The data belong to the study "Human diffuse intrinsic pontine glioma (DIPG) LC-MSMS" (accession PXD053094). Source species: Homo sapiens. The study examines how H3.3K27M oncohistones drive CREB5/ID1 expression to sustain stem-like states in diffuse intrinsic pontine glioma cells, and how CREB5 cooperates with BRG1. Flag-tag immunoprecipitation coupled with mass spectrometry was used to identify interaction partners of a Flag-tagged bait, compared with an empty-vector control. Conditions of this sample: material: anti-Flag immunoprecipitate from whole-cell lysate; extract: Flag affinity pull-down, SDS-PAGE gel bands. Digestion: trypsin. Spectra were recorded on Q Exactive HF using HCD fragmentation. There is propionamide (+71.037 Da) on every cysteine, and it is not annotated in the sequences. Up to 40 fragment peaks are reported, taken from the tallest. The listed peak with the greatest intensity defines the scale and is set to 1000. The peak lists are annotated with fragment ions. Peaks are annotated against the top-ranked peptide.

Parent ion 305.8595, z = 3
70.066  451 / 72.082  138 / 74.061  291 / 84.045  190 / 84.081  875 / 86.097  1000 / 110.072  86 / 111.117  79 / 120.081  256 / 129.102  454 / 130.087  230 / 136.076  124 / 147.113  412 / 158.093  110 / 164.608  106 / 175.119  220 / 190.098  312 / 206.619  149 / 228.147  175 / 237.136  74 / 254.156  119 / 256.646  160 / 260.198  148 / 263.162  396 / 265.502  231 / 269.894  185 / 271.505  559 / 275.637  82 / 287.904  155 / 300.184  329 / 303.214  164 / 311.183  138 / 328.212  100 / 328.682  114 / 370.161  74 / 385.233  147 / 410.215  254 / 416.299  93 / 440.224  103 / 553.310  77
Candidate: no confident match
Neutral mass: 914.557 Da